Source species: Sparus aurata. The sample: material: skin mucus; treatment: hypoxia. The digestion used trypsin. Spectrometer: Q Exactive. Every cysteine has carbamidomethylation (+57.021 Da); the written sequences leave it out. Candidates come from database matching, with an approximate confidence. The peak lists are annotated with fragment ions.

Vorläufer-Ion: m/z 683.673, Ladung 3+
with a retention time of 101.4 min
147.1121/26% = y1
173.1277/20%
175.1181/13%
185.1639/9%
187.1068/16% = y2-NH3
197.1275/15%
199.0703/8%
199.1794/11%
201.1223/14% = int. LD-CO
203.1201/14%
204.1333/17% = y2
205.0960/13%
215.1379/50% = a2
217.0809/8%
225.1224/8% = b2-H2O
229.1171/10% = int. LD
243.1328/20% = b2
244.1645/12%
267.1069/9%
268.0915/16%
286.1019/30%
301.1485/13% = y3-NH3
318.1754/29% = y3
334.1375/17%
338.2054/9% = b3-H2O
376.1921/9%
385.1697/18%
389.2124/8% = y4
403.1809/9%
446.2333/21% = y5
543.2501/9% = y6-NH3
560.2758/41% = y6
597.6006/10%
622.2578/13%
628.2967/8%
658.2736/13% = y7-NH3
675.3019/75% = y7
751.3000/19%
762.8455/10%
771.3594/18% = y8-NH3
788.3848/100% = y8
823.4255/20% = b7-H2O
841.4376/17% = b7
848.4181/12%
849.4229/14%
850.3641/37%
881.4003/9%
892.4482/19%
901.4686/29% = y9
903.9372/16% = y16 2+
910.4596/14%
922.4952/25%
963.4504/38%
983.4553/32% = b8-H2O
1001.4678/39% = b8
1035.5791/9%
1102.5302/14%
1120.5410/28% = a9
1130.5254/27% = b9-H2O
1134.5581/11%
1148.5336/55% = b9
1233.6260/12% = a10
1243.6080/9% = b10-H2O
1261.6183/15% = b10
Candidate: ELLVRDDCFILDNGANGK
Estimated probability: 99%
Monoisotopic mass: 2047.9997 Da
Share of listed intensity explained: 62%
Protein: Macrophage-capping protein (CAPG, A0A671VU84)
Position in protein: 287-304
Precursor neutral mass: 2047.997 Da
Stretches of unproven order: E1-L2, L3-D7